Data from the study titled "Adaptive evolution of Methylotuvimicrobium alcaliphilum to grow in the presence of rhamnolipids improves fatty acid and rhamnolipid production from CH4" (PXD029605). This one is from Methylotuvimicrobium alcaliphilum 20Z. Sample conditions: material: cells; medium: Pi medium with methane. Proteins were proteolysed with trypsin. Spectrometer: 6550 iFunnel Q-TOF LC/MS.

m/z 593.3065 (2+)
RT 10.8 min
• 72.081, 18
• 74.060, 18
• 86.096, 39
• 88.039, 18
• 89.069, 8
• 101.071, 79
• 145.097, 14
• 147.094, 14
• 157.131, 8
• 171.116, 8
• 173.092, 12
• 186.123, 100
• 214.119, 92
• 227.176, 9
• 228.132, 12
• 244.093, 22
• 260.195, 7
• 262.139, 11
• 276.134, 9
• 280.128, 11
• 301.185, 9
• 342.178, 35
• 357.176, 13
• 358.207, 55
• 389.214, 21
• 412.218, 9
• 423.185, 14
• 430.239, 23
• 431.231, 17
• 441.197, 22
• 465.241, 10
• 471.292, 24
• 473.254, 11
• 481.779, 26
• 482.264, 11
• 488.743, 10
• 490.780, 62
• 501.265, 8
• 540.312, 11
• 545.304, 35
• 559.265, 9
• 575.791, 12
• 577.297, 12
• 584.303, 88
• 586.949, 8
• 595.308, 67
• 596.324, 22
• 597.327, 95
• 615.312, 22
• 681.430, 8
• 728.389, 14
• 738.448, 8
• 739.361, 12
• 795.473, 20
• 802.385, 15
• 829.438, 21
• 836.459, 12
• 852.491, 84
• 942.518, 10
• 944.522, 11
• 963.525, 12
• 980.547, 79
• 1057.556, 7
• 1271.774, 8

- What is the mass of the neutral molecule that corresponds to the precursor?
  1184.598 Da, i.e. (m/z − 1.00728) × 2.

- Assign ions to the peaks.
  584.303,p-H2O++
101.071,a1
86.096,imm(L/I)
615.312,y6
244.093,b2
441.197,b4-NH3
829.438,y8
74.060,imm(T)
88.039,imm(D)
728.389,y7
357.176,b3
739.361,b7-NH3
262.139,y2
942.518,y9
412.218,y4-H2O
501.265,y5
1057.556,y10

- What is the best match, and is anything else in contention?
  {"QDITINAPADK": 0.99}

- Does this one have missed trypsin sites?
  None present.

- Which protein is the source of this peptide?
  MxaD protein (MEALZ_1491, G4SYJ3), residues 30 to 40.